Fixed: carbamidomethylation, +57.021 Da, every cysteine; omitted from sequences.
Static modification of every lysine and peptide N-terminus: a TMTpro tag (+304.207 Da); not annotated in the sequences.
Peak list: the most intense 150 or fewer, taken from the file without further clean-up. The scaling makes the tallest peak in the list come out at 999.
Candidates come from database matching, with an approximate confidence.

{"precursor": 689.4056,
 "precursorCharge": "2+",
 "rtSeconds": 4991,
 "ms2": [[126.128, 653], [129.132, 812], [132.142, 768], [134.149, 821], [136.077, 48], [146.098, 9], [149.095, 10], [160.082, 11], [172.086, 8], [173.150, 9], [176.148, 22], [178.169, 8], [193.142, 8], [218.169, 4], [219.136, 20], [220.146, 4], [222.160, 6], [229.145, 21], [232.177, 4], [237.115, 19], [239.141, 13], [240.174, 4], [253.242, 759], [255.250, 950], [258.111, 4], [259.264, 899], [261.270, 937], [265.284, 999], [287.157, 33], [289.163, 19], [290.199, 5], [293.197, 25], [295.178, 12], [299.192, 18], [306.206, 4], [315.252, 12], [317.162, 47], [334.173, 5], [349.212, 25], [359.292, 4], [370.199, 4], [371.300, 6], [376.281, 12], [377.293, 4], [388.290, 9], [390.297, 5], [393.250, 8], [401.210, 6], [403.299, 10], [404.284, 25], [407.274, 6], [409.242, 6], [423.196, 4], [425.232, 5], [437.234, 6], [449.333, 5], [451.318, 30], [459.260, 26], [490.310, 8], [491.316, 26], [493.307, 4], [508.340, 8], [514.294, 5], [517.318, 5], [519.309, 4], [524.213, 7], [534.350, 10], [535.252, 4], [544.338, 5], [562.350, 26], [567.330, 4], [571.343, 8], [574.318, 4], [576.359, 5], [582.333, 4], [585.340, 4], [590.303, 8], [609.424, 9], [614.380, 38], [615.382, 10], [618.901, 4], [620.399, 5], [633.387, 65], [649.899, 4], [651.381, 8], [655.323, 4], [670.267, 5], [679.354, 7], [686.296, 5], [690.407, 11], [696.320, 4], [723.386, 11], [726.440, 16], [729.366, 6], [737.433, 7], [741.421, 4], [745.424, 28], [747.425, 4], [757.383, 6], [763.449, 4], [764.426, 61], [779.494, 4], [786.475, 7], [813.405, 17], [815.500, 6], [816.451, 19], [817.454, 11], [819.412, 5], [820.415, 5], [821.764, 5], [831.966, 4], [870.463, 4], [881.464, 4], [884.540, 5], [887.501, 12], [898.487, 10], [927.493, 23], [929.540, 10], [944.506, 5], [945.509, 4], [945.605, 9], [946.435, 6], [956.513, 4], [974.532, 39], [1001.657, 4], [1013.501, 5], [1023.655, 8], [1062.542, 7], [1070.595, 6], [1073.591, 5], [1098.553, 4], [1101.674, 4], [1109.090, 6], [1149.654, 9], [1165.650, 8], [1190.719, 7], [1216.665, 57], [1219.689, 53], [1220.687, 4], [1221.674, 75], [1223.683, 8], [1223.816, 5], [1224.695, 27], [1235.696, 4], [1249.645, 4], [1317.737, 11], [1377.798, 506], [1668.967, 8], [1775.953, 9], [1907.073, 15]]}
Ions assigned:
mz,ion
451.32,y1 +K
614.38,y2 +Y
745.42,y3 +M
816.45,y4 +A
887.50,y5 +A
974.53,y6 +S
404.28,b1 +V
491.32,b2 +S
562.35,b3 +A
633.39,b4 +A
764.43,b5 +M
927.49,b6 +Y
870.46,y5-NH3
956.51,y6-H2O
544.34,b3-H2O
376.28,a1
534.35,a3
1377.80,precursor
136.08,Y immonium
126.13,tag reporter
129.13,tag reporter
132.14,tag reporter
134.15,tag reporter
615.38,y2 13C
817.45,y4 13C
Plausible peptides:
1. VSAAMYK | 0.90
Molecular formula: C50[13C]14H106N10[15N]4O16S; Precursor error: -1.2 ppm; Bond coverage: 6 of 6; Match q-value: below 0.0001; Neutral mass: 1376.797 Da

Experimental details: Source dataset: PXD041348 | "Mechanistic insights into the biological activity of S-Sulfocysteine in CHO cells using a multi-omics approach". This one is from Cricetulus griseus. Experimental condition: run type: fraction series; strain: CHO-K1 GS; material: cells; extract: tryptic peptides, high pH reversed-phase fraction; fraction: fraction 4. Digestion of the proteins employed trypsin. Measurements were performed with timsTOF Pro as the instrument.